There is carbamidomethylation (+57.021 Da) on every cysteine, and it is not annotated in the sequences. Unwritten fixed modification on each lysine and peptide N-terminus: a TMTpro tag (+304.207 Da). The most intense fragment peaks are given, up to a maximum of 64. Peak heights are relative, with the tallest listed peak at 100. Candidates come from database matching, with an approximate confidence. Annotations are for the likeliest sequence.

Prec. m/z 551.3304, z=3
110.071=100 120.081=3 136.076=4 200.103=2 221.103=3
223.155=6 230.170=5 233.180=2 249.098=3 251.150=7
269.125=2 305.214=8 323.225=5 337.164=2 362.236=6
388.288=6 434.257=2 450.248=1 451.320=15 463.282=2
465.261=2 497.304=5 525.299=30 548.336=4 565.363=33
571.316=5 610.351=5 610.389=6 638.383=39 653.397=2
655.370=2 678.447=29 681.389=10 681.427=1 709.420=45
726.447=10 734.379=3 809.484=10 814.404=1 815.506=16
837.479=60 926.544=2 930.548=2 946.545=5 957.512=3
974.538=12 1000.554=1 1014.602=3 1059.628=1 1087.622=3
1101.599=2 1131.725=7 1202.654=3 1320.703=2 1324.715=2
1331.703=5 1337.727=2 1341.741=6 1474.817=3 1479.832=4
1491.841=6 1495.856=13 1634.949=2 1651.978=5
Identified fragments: H immonium (110.071); Y immonium (136.076); internal-AQ (200.103); internal-HL-CO (223.155); internal-HL (251.150); whole tag (305.214); internal-AQH (337.164); b1 (362.236); internal-IAQH (450.248); y1 (451.320); a2 (497.304); b2 (525.299); y2-NH3 (548.336); y2 (565.363); a3 (610.389); b3 (638.383); y3 (678.447); a4 (681.427); b4 (709.420); a5 (809.484); y4 (815.506); b5 (837.479); y5-NH3 (926.544); a6 (946.545); b6-NH3 (957.512); b6 (974.538); y6 (1014.602); a7 (1059.628); b7 (1087.622); precursor (1651.978)
Best match: GYIAQHLNK 0.99
Mods: only the fixed ones
Molecular formula: C63[13C]14H124N16[15N]4O19
Calculated monoisotopic mass: 1650.9703 Da
Precursor mass error: -0.5 ppm
Matched intensity: 78%
Bonds covered: 8 of 8
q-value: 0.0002
Taxon: Rattus norvegicus
Observed mass: 1650.969 Da
Order not shown by the fragments: none

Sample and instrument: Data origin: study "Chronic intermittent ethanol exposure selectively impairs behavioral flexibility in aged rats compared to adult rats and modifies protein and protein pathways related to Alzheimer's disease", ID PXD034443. Derived from Rattus norvegicus. Conditions of this sample: material: hippocampus; time: young adult (8 weeks old at start); tmt mix: ethanol gavage and water gavage rats; fraction: 13. The enzyme used for digestion was trypsin. Spectrometer: Q Exactive HF.